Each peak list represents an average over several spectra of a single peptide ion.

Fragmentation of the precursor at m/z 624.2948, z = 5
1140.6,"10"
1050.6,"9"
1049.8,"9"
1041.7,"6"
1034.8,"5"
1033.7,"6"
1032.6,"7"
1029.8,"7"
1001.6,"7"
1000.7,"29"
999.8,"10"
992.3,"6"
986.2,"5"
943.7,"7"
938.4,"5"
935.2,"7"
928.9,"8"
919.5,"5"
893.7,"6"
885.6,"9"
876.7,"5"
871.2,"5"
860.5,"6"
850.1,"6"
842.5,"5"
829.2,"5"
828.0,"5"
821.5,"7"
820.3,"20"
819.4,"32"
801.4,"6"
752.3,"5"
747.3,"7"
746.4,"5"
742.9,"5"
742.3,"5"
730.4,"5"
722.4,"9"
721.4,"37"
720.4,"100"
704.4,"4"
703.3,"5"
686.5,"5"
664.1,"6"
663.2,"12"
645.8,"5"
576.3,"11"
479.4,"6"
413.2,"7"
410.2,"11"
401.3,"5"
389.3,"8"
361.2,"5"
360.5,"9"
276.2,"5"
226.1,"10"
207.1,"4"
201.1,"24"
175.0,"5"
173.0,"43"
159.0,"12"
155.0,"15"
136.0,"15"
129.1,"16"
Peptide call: AENDKPQYLSDWWHQSVN(deam)VVGSYHTR
Probability: 70%
Competing matches: AEN(deam)DKPQYLSDWWHQSVNVVGSYHTR, probability 25%
Localization is not certain.
Marked peaks under the best match:
mz,ion
720.4,y6
173.0,a2
721.4,y6+i
819.4,y7
201.1,b2
820.3,y7+i
136.0,immonium Y
159.0,immonium W
663.2,y5
410.2,y7^2
576.3,y4
928.9,y15^2
413.2,y3
801.4,y7-H2O
664.1,y5+i
175.0,y1
742.9,y13^2
703.3,y6-NH3
276.2,y2
207.1,y3^2

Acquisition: The material is from Escherichia coli. Fragmented by HCD. Low-resolution MS/MS; allow 0.5 m/z on fragment masses.